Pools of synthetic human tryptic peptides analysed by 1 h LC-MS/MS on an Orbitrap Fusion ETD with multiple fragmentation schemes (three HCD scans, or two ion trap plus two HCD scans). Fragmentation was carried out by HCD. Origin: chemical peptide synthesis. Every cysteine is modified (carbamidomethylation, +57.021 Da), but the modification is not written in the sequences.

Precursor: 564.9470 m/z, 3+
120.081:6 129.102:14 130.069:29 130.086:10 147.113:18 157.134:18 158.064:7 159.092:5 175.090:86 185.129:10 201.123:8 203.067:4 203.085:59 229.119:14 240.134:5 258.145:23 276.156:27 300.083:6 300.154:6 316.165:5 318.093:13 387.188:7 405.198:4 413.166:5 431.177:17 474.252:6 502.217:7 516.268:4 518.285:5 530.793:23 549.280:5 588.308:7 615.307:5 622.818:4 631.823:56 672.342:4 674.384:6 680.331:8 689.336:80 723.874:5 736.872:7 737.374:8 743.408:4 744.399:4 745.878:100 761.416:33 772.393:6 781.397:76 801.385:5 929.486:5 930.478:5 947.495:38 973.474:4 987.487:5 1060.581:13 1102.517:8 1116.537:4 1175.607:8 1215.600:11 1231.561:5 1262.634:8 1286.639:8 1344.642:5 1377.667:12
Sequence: MALDSDLWSRLEEK
Probability correct: 0.99
Mods: none | Elemental formula: C73H117N19O25S | Error: +0.2 ppm | Intensity explained: 88% | Measured neutral mass: 1691.819 Da | Order taken from the database: none
Fragment annotation:
129.102 y1-H2O
130.069 y2-NH3²⁺
130.086 y1-NH3
147.113 y1
157.134 int(AL-CO)
159.092 immonium W
175.090 a2
185.129 int(AL)
201.123 int(LD-CO)
203.067 int(DS)
203.085 b2
229.119 int(LD)
258.145 y2-H2O
276.156 y2
300.083 int(DSD-H2O)
300.154 int(ALD)
318.093 int(DSD)
387.188 y3-H2O
405.198 y3
431.177 int(LDSD)
474.252 y7²⁺
518.285 y4
530.793 y8²⁺
588.308 y9²⁺
622.818 y10-H2O²⁺
631.823 y10²⁺
674.384 y5
680.331 y11-H2O²⁺
689.336 y11²⁺
736.872 y12-H2O²⁺
737.374 y12-H2O²⁺ M+1
743.408 y6-H2O
745.878 y12²⁺
761.416 y6
772.393 y13-H2O²⁺
781.397 y13²⁺
929.486 y7-H2O
947.495 y7
1060.581 y8
1175.607 y9
1262.634 y10
1377.667 y11